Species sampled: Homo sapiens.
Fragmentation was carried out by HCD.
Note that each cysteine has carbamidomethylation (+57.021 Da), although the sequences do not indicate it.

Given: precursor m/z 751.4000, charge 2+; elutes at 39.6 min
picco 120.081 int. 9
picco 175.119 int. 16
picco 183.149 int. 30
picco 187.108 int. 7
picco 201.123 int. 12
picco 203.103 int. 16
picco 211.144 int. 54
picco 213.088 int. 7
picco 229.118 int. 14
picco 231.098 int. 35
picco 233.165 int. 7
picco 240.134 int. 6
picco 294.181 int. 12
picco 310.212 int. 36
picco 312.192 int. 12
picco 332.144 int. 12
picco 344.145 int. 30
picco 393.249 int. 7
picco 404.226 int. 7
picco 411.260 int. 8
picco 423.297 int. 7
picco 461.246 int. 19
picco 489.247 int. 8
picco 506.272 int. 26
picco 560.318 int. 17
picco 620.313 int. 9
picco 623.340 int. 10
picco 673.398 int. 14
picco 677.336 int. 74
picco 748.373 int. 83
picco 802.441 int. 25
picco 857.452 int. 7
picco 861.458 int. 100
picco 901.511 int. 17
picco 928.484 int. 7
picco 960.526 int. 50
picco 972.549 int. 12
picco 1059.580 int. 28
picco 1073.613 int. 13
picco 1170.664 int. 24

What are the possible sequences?
TETPLVIAGNPAYR
Posterior probability: 90%

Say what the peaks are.
175.119 = y1 +R | 506.272 = y4 +PAY | 620.313 = y5 +N | 677.336 = y6 +G | 748.373 = y7 +A | 861.458 = y8 +I | 960.526 = y9 +V | 1073.613 = y10 +L | 1170.664 = y11 +P | 231.098 = b2 +TE | 332.144 = b3 +T | 489.247 = y4-NH3 | 213.088 = b2-H2O | 623.340 = b6-H2O | 203.103 = a2 | 183.149 = int PL-CO | 211.144 = int PL | 294.181 = int TPL-H2O | 310.212 = int PLV | 312.192 = int TPL | 411.260 = int TPLV | 423.297 = int PLVI

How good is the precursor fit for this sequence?
Calculated m/z 751.4041 implies an error of -5.5 ppm.

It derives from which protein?
Interleukin-4 receptor subunit alpha (IL4R, P24394), residues 485 to 498.